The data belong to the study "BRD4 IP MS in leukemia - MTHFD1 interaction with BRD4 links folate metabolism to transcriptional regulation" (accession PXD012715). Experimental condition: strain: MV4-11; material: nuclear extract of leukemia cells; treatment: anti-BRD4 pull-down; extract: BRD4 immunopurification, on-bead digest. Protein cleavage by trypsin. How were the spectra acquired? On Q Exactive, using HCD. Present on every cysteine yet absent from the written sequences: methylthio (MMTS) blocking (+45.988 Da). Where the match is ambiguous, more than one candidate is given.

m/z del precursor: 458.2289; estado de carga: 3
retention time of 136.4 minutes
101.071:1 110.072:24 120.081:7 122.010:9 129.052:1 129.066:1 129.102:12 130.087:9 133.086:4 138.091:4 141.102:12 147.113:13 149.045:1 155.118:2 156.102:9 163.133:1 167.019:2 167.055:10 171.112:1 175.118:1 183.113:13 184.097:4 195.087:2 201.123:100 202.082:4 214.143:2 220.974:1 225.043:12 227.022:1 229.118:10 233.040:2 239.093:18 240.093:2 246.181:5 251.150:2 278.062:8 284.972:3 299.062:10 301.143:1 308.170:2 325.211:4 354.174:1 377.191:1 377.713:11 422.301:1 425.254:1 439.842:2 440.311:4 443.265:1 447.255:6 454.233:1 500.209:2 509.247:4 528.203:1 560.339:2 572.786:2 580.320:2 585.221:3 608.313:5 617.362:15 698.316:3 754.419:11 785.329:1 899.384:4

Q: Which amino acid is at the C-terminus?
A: The residue is lysine (K).

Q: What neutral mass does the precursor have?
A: Computed: 1371.665 Da. Method: (m/z − 1.00728) × 3.

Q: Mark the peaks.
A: y1 +K (147.113), y2 +V (246.181), y4 +SN (447.255), y5 +L (560.339), y6 +G (617.362), y7 +H (754.419), y7^2 (377.713), y11^2 (572.786), b2 +DL (229.118), y1-H2O (129.102), y1-NH3 (130.087), y8-H2O^2 (425.254), a2 (201.123), internal-AG-CO (101.071), internal-AG (129.066), internal-GL (171.112), internal-HG (195.087), internal-SN (202.082), internal-IH (251.150), internal-AGC (278.062), internal-IHG (308.170), immonium H (110.072)

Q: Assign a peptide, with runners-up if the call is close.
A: DLAGCIHGLSNVK
Certainty: 99%

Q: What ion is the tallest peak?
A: The peak at m/z 201.123 is a2: the first 2 residues (DL), charge 1+, minus CO.

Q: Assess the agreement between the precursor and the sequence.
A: That is an error of +0.7 ppm, since the calculated m/z is 458.2286.

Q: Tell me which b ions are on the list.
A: b2.